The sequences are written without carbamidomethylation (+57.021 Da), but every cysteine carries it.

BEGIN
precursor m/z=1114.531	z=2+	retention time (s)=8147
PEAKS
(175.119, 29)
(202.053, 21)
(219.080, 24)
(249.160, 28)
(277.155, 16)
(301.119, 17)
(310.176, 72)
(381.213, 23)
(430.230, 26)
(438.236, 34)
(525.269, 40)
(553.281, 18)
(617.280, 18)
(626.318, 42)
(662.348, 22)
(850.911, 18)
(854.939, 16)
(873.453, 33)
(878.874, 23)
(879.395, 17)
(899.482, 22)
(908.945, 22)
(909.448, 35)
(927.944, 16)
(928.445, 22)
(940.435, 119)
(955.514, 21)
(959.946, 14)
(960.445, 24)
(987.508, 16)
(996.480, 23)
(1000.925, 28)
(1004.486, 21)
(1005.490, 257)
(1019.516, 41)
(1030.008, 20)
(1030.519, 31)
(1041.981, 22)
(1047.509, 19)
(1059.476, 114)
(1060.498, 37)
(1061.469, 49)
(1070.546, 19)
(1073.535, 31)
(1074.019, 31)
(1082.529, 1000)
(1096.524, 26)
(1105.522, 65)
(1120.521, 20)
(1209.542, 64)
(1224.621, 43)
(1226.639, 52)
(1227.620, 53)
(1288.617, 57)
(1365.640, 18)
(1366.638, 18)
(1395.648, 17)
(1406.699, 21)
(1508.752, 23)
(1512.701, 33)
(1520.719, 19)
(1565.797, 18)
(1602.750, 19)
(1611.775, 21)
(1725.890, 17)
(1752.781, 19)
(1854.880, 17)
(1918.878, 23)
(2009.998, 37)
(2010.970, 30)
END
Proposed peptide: AM[Oxidation]PGMLVFRPGDANETSGAYK
Confidence in the match: very strong
Mods: oxidation on M2; Chemical formula: C96H150N26O31S2; Monoisotopic mass: 2227.0402 Da; Bond coverage: 12 of 20; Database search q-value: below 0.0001; Observed mass: 2227.047 Da
Ion assignments: b2 (219.080), y2 (310.176), y3 (381.213), y4 (438.236), y5 (525.269), b6-CH4SO (553.281), b6 (617.280), y6 (626.318), y17^2+ (928.445), y9 (940.435), b9-CH4SO (955.514), b19^2+ (959.946), b19^2+ isotope (960.445), y19-H2O^2+ (996.480), y19^2+ (1005.490), b9 (1019.516), precursor-CH4SO^2+ (1082.529), precursor-H2O^2+ (1105.522), y12 (1209.542), b12-CH4SO (1224.621), b12 (1288.617), y13 (1365.640), y13 isotope (1366.638), y14 (1512.701), b15 (1602.750), y15 (1611.775), b19-CH4SO (1854.880), b19 (1918.878), y19 (2009.998)

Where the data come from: The enzyme used for digestion was trypsin. Fragment spectra were generated by HCD and measured on Q Exactive.